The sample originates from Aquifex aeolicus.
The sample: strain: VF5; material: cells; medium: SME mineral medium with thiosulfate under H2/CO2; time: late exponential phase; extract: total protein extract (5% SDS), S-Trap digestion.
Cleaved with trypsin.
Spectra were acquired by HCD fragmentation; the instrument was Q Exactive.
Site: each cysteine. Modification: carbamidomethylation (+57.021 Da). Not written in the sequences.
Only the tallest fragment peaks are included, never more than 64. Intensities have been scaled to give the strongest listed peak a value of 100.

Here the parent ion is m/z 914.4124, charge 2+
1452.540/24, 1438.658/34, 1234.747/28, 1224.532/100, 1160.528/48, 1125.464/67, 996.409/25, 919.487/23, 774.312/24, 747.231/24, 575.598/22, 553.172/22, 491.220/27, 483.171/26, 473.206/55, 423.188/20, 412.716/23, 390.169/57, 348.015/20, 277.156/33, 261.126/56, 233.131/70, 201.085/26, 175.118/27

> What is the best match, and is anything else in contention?
1. M(ox)IETIVETDDELM(ox)EK, probability 0.99

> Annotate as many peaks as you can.
423.188 (y3) | 996.409 (y8) | 1125.464 (y9) | 1224.532 (y10) | 1438.658 (y12) | 261.126 (b2) | 390.169 (b3) | 491.220 (b4) | 1160.528 (y10-64) | 473.206 (b4-18) | 233.131 (a2)